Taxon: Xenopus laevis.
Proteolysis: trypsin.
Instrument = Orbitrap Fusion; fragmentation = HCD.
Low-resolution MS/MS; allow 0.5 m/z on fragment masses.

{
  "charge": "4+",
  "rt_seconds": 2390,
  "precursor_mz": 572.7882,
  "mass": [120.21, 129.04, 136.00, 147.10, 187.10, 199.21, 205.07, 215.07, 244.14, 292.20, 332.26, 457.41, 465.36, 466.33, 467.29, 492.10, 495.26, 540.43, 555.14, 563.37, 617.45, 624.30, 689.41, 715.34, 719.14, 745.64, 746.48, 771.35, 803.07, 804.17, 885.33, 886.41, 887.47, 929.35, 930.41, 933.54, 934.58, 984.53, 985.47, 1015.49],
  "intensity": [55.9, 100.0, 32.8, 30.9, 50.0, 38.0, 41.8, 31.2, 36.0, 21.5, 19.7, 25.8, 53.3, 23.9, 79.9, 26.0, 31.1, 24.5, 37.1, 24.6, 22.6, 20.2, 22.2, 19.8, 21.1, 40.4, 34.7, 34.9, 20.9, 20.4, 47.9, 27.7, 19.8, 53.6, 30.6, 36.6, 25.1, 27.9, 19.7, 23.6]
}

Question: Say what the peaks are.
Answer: 147.10 y1 | 332.26 y3 | 495.26 y4 | 624.30 y5 | 771.35 y6 | 885.33 y7 | 984.53 y8 | 929.35 y16^2 | 205.07 b2 | 617.45 b11^2 | 129.04 y1-H2O | 187.10 b2-H2O or y2-NH3 | 136.00 imm. Y | 985.47 y8 isotope

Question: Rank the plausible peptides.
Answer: FGVQTDRVDQSAVNFEYKGK (near certain)